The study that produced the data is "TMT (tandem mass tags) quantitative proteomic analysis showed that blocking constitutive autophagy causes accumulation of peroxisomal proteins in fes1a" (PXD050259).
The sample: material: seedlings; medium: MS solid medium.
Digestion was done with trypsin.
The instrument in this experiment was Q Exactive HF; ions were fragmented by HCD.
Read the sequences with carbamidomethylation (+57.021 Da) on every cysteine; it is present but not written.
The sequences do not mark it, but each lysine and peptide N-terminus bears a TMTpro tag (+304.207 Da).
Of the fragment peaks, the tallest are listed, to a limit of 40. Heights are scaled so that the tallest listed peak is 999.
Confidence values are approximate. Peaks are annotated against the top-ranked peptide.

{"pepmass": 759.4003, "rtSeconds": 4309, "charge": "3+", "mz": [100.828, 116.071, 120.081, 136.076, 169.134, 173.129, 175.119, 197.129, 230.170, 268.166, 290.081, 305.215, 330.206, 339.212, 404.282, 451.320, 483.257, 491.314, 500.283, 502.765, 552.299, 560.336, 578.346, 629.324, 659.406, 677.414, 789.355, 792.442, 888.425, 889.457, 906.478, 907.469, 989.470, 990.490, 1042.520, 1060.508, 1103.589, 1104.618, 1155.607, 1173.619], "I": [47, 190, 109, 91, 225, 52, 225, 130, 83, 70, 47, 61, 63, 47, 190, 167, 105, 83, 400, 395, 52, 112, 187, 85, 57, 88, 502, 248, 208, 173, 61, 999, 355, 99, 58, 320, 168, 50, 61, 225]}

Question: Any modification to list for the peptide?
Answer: The answer is no.

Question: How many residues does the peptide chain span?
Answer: A total of 18 residues.

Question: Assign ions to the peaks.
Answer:
m/z 175.119: y1
m/z 500.283: y4
m/z 629.324: y5
m/z 789.355: y6
m/z 888.425: y7
m/z 989.470: y8
m/z 1060.508: y9
m/z 404.282: b1
m/z 491.314: b2
m/z 578.346: b3
m/z 677.414: b4
m/z 792.442: b5
m/z 907.469: b6
m/z 1103.589: b8
m/z 483.257: y4-NH3
m/z 560.336: b3-H2O
m/z 659.406: b4-H2O
m/z 889.457: b6-H2O
m/z 169.134: internal PV-CO
m/z 197.129: internal PV
m/z 290.081: internal CE
m/z 305.215: cleaved tag

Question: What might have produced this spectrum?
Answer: VSSVDDPVLATVCEPVER, probability 0.99